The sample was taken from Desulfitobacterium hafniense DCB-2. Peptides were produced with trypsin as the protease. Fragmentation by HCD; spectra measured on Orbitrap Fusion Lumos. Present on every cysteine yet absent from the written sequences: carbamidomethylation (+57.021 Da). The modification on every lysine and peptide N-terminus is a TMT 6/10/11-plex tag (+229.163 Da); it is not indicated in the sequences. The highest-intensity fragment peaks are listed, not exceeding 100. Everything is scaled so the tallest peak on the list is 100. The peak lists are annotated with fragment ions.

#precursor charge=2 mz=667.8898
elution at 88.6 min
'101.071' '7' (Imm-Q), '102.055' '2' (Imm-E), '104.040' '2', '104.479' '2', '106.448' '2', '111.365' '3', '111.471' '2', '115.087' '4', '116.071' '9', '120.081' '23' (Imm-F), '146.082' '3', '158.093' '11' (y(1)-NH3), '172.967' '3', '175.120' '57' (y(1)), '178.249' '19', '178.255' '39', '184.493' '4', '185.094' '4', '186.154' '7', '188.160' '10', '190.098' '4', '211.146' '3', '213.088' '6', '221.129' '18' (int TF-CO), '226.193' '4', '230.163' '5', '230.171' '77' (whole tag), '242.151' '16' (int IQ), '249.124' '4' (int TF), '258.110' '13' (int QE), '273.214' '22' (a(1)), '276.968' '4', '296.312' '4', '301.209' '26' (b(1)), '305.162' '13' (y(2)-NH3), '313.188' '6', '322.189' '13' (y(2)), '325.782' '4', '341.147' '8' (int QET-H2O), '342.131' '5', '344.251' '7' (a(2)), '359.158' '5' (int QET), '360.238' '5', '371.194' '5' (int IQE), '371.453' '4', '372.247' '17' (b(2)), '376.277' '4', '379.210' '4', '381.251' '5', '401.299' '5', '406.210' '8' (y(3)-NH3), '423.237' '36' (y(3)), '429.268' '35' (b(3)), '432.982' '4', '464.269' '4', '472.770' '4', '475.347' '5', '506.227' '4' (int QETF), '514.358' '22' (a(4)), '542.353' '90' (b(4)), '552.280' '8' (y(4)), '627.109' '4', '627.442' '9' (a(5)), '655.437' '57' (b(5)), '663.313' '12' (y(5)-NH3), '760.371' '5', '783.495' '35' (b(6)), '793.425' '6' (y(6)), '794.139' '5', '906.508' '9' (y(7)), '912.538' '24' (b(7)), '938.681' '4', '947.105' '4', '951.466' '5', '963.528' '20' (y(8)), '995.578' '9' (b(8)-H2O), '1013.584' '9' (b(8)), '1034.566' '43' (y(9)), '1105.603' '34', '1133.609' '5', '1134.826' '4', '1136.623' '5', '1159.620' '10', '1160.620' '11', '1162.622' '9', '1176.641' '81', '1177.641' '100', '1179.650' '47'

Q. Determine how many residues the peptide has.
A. Number of residues: 10.

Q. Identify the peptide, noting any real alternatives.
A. AAGLIQETFR
Match confidence: 0.99
Not ruled out: none found